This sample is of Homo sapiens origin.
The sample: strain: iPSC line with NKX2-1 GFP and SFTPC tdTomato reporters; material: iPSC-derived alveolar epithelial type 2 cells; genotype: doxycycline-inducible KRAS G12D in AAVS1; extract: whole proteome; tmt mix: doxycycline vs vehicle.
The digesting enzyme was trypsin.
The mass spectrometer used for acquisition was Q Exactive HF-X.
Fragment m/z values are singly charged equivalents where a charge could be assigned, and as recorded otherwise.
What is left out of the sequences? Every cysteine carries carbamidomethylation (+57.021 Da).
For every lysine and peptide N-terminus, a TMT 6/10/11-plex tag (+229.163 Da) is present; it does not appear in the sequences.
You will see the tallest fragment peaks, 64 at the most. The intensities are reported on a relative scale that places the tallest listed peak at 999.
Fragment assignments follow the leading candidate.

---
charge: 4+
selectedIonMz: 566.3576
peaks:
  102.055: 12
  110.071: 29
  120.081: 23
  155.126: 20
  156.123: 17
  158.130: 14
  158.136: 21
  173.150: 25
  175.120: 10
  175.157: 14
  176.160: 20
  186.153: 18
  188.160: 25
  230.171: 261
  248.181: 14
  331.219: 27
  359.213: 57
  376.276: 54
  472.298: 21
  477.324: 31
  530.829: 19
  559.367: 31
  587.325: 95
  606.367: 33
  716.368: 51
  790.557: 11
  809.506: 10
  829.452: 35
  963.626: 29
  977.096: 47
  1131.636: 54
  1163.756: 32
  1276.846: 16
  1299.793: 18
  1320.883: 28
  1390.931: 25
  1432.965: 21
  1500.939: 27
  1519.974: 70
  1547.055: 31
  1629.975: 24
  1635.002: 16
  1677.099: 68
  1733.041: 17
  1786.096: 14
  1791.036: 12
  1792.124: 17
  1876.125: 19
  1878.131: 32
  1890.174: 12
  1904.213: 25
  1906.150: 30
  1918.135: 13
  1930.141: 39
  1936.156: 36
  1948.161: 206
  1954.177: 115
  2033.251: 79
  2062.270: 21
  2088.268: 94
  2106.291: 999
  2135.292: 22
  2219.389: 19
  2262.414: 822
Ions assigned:
376.276: y1 +K
477.324: y2 +T
606.367: y3 +E
963.626: y4 +K
1320.883: y5 +K
1547.055: y7 +LI
559.367: y8^3 +E
1904.213: y10 +ID
359.213: b1 +E
472.298: b2 +I
587.325: b3 +D
716.368: b4 +E
829.452: b5 +L
1299.793: b7 +IK
1786.096: b9 +KE
331.219: a1
2262.414: prec
102.055: Imm-E
230.171: tag ion
First choice: EIDELIKKETK
Match confidence: very likely
Mass error: -0.2 ppm
Intensity explained: 40%
Backbone bonds with an ion: 10 of 10
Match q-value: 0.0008
Source protein: Ribosome maturation protein SBDS (SBDS, Q9Y3A5)